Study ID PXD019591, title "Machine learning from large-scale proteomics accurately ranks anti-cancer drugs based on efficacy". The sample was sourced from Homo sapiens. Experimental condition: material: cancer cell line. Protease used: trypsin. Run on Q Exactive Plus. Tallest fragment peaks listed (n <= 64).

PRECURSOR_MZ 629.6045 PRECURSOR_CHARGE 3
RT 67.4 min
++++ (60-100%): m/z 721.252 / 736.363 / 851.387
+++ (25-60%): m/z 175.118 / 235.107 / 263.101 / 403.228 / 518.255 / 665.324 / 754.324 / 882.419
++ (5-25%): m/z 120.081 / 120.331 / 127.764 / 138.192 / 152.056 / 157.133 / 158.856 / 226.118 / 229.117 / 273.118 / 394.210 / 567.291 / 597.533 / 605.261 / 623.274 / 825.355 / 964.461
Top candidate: PAGS(ph)VNDMALDAFDLDR
Match confidence: 0.99
Other candidates: none
PTMs: phosphorylation on S4
Chemical formula: C76H120N21O31PS
Calculated mass: 1885.7917 Da
Intensity explained: 86%
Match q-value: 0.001
Source protein: Ena/VASP-like protein (EVL, Q9UI08)
Protein positions: 366-382
Organism: Homo sapiens
Order not shown by the fragments: P1-G3, S4-D7, M8-L10, L15-D16
Peak assignments: y1+ +R 175.118, y3+ +LD 403.228, y4+ +D 518.255, y5+ +F 665.324, y6+ +A 736.363, y7+ +D 851.387, b3+ +PAG 226.118, b7+ 721.252, y2-NH3+ 273.118, b5-H3PO4+ 394.210, b7-H3PO4+ 623.274, b8-H3PO4+ 754.324, b9-H3PO4+ 825.355, int(LD) 229.117, int(FD-CO) 235.107, int(FD) 263.101, imm(F) 120.081